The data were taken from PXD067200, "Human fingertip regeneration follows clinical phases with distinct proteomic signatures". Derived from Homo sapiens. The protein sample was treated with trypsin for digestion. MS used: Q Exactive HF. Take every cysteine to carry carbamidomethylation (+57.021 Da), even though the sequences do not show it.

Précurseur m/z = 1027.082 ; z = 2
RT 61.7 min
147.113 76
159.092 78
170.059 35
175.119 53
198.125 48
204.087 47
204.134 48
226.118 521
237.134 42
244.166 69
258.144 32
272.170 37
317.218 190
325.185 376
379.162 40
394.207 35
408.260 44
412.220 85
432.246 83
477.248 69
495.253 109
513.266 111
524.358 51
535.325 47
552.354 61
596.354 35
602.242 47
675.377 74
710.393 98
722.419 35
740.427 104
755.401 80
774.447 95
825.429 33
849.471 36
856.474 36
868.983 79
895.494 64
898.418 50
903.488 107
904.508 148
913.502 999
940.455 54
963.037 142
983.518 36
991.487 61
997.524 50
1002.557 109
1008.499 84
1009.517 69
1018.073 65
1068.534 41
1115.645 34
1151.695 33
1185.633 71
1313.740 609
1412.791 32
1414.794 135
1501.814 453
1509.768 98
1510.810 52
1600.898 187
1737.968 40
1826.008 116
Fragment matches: 147.113 [y1]; 204.134 [y2]; 317.218 [y3]; 432.246 [y4]; 675.377 [y6]; 774.447 [y7]; 903.488 [y8]; 1002.557 [y9]; 1115.645 [y10]; 1313.740 [y12]; 1414.794 [y13]; 1501.814 [y14]; 1600.898 [y15]; 1826.008 [y17]; 913.502 [y17²⁺]; 963.037 [y18²⁺]; 552.354 [b5]; 740.427 [b7]; 868.983 [b16²⁺]; 856.474 [y16-NH3²⁺]; 904.508 [y17-H2O²⁺]; 535.325 [b5-NH3]; 722.419 [b7-H2O]; 524.358 [a5]; 1018.073 [parent-H2O²⁺]; 198.125 [int. PQ-CO]; 226.118 [int. PQ]; 325.185 [int. VPQ]; 412.220 [int. PQVS]; 513.266 [int. PQVST]
Sequences that fit:
* KVPQVSTPTLVEVSRN[Deamidated]LGK (confident, 99%)
Modifications: deamidation on N16
Chemical formula: C90H157N25O29
Theoretical neutral mass: 2052.1579 Da
Explained intensity: 74%
Cleavages seen: 15 of 18
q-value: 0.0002
Protein match: Albumin (ALB, P02768)
Location: 438-456
Precursor neutral mass: 2052.149 Da
Order not shown by the fragments: P3-Q4, P8-T9, S14-R15